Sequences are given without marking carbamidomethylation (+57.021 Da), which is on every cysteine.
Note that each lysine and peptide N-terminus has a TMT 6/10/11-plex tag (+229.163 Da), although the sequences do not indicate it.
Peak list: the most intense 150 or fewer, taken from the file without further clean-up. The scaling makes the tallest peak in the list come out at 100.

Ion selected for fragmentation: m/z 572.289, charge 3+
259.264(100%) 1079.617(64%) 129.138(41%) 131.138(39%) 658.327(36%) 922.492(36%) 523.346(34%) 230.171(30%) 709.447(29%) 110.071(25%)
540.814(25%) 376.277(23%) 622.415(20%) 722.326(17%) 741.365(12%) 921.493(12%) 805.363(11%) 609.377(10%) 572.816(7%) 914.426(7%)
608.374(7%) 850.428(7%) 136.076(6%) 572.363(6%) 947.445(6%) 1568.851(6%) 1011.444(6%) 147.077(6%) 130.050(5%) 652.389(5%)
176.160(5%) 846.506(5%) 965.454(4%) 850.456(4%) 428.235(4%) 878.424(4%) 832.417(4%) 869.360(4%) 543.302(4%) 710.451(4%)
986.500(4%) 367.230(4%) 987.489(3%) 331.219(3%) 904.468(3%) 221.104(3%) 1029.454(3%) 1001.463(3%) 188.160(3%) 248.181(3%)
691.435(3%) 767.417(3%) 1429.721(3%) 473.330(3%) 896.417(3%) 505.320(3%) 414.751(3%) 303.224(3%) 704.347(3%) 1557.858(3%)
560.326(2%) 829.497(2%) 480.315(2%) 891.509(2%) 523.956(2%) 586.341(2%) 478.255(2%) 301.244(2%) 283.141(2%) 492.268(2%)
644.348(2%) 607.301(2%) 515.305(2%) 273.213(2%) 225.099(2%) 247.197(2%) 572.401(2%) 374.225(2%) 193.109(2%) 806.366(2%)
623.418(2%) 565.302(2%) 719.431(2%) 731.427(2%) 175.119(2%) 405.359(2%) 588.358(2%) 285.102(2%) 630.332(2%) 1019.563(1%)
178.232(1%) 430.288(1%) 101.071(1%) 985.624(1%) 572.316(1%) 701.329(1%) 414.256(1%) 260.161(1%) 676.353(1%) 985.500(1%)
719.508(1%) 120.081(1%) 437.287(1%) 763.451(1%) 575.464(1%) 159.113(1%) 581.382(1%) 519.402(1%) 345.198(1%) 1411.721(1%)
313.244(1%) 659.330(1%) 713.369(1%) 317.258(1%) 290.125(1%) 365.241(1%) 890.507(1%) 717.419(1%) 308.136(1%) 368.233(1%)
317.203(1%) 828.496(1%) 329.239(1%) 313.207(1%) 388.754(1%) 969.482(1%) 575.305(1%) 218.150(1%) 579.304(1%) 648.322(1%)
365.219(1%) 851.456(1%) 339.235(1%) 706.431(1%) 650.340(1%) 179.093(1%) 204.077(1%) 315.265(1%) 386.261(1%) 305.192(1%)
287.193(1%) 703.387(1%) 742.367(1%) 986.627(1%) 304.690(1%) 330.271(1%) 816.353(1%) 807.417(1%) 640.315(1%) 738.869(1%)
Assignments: y1+ +K = 376.277; y2+ +F = 523.346; y3+ +V = 622.415; y4+ +S = 709.447; y5+ +H = 846.506; b1+ +T = 331.219; b2+ +M(ox) = 478.255; b3+ +E = 607.301; b4+ +D = 722.326; b5+ +M(ox) = 869.360; y4-H2O+ = 691.435; y5-H2O+ = 828.496; y5-H2O++ = 414.751; b2-CH4SO+ = 414.256; b3-CH4SO+ = 543.302; b4-CH4SO+ = 658.327; b5-CH4SO+ = 805.363; b7-CH4SO+ = 1029.454; a1+ = 303.224; a3+ = 579.304; imm. H = 110.071; imm. F = 120.081; whole tag = 230.171; reporter = 129.138; reporter = 131.138; y3+ isotope = 623.418; b4-CH4SO+ isotope = 659.330; y4+ isotope = 710.451; b5-CH4SO+ isotope = 806.366
Top hit: TM(ox)EDM(ox)HSVFK, very strong
Calculated monoisotopic mass: 1713.8472 Da; Intensity explained: 41%; Backbone bonds with an ion: 9 of 9; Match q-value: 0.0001; Protein: Aspartate ammonia-lyase (ansB, P26899); Protein's organism: Bacillus subtilis; Order not fixed by the main ion series: none

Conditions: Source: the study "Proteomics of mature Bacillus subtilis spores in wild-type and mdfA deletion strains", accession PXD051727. Organism of origin: Bacillus subtilis PY79. Recorded for this sample: strain: PY79; material: mature spores; extract: high pH reversed-phase peptide fraction; fraction: 3. Proteolytic enzyme: trypsin. Instrument for these spectra: Orbitrap Fusion.